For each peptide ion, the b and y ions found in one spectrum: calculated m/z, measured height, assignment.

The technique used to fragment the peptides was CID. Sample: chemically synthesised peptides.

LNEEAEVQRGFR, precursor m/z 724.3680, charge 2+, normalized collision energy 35
228.134   0.08 (b2) | 322.187   0.05 (y2) | 357.177   0.14 (b3) |
379.209   0.46 (y3) | 381.722   0.23 (y6++) | 446.243   0.03 (y7++) |
481.762   1.00 (y8++) | 486.219   0.08 (b4) | 535.267   0.07 (b9++) |
535.310   0.07 (y4) | 546.283   0.87 (y9++) | 557.257   0.03 (b5) |
563.778   0.07 (b10++) | 610.805   0.37 (y10++) | 637.312   0.03 (b11++) |
663.369   0.14 (y5) | 667.826   0.39 (y11++) | 686.299   0.10 (b6) |
762.437   0.45 (y6) | 785.368   0.02 (b7) | 891.480   0.08 (y7) |
913.426   0.01 (b8) | 962.517   0.05 (y8) | 1069.527   0.35 (b9) |
1091.559   0.01 (y9) | 1126.549   0.05 (b10) | 1220.602   0.04 (y10) |
1273.617   0.49 (b11)

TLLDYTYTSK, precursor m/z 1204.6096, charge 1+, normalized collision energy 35
335.193   0.02 (y3) | 443.250   0.13 (b4) | 498.256   0.40 (y4) |
599.304   0.45 (y5) | 606.313   0.11 (b5) | 707.361   0.14 (b6) |
762.367   1.00 (y6) | 870.424   0.11 (b7) | 877.394   0.37 (y7) |
971.472   0.08 (b8) | 990.478   0.35 (y8) | 1058.504   0.05 (b9) |
1103.562   0.03 (y9)

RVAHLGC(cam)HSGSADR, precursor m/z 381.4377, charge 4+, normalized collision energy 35
155.429   0.01 (b4+++) | 164.111   0.01 (b3++) | 175.119   0.22 (y1) |
181.095   0.01 (y3++) | 212.131   0.01 (b6+++) | 232.640   0.63 (b4++) |
253.122   0.02 (y5++) | 256.177   0.02 (b2) | 289.182   0.18 (b5++) |
290.146   0.11 (y2) | 296.638   0.10 (y6++) | 311.161   0.30 (b8+++) |
316.131   0.04 (y9+++) | 317.693   0.13 (b6++) | 327.214   0.36 (b3) |
340.172   0.71 (b9+++) | 353.826   0.36 (y10+++) | 359.179   0.24 (b10+++) |
361.183   0.12 (y3) | 365.167   0.19 (y7++) | 388.189   0.03 (b11+++) |
411.868   0.03 (b12+++) | 448.215   0.20 (y4) | 450.211   0.42 (b13+++) |
456.214   0.07 (y13+++) | 464.273   1.00 (b4) | 466.238   0.52 (b8++) |
473.693   0.49 (y9++) | 505.237   0.41 (y5) | 530.235   0.64 (y10++) |
538.264   0.03 (b10++) | 577.357   0.01 (b5) | 581.780   0.01 (b11++) |
592.269   0.14 (y6) | 598.765   0.01 (y11++) | 617.299   0.02 (b12++) |
683.818   0.03 (y13++) | 729.327   0.01 (y7) | 794.409   0.02 (b7) |
946.380   0.01 (y9)